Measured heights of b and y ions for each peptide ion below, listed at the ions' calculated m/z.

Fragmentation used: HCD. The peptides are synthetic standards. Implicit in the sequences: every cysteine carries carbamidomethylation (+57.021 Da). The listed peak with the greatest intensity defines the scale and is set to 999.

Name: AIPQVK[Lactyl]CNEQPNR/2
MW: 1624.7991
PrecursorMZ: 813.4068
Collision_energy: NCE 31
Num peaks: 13
175.119 185 y1
185.128 128 b2
289.162 22 y2
386.215 999 y3
410.240 8 b4
509.308 42 b5
514.273 305 y4
643.316 105 y5
672.820 24 y10^2
709.424 16 b6
757.359 230 y6
917.389 5 y7
1216.574 5 y9

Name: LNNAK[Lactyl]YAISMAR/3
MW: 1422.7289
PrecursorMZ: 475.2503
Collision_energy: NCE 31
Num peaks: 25
175.119 218 y1
228.134 60 b2
232.618 5 y4^2
246.156 97 y2
289.160 21 y5^2
307.169 37 b5^2
324.679 3 y6^2
342.177 77 b3
377.197 179 y3
388.701 36 b6^2
413.214 114 b4
424.219 10 b7^2
464.229 999 y4
480.761 7 b8^2
524.277 9 b9^2
577.313 638 y5
613.330 223 b5
625.316 8 b11^2
648.350 217 y6
776.394 106 b6
811.413 96 y7
847.431 61 b7
1011.529 9 y8
1047.547 1 b9
1082.566 2 y9

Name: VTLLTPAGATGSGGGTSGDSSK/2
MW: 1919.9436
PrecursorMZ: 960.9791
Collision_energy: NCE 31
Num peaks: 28
147.113 33 y1
201.123 145 b2
234.145 12 y2
314.207 246 b3
321.177 63 y3
427.292 114 b4
436.204 17 y4
493.225 45 y5
528.339 151 b5
580.257 52 y6
625.392 23 b6
681.305 28 y7
696.429 15 b7
697.313 306 y17^2
738.326 46 y8
747.837 93 y18^2
795.348 104 y9
804.379 6 y19^2
852.369 122 y10
925.535 9 b10
939.401 125 y11
996.423 250 y12
1097.471 211 y13
1168.508 69 y14
1225.529 249 y15
1296.566 77 y16
1393.619 999 y17
1494.667 167 y18